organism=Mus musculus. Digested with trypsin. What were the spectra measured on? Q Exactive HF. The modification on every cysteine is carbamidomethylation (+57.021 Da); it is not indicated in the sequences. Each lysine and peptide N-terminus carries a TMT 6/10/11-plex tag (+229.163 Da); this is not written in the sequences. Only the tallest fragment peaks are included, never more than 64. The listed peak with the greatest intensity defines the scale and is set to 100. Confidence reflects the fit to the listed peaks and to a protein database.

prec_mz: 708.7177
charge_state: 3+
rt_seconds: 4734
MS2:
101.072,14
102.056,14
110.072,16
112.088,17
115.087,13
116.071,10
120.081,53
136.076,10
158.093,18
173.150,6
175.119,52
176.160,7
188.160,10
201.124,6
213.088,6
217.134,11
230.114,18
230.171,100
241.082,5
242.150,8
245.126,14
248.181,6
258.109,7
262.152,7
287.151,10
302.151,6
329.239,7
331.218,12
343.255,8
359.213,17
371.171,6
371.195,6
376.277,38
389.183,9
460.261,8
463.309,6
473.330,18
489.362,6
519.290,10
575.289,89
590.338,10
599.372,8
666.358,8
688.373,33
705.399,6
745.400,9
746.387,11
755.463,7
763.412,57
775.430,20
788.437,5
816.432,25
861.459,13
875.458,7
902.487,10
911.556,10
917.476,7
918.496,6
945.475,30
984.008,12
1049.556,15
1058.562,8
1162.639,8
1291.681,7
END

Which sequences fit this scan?
ETDLQELFRPFGSISR (prob. 0.99)

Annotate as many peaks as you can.
- immonium Q, 101.072
- immonium E, 102.056
- immonium R-NH3, 112.088
- immonium F, 120.081
- y(1)-NH3, 158.093
- y(1), 175.119
- SI internal, 201.124
- QE-CO internal, 230.114
- whole tag, 230.171
- LQ internal, 242.150
- y(2)-NH3, 245.126
- QE internal, 258.109
- y(2), 262.152
- PFG internal, 302.151
- a(1), 331.218
- b(1), 359.213
- LQE internal, 371.195
- PFGS internal, 389.183
- b(2), 460.261
- y(5), 519.290
- b(3), 575.289
- y(10)^2, 590.338
- y(6), 666.358
- b(4), 688.373
- y(7)-H2O, 745.400
- y(7)-NH3, 746.387
- y(7), 763.412
- y(13)^2, 775.430
- a(5), 788.437
- b(5), 816.432
- b(13)^2, 875.458
- y(8)-NH3, 902.487
- a(6), 917.476
- b(6), 945.475
- y(9)-NH3, 1049.556
- b(7), 1058.562
- y(10)-NH3, 1162.639
- y(11)-NH3, 1291.681

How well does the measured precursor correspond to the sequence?
A theoretical m/z of 708.7144 puts the error at +4.6 ppm.

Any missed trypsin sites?
Zero.

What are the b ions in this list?
b1, b2, b3, b4, b5, b6, b7 and b13.

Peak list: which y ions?
y1, y2, y5, y6, y7, y10 and y13.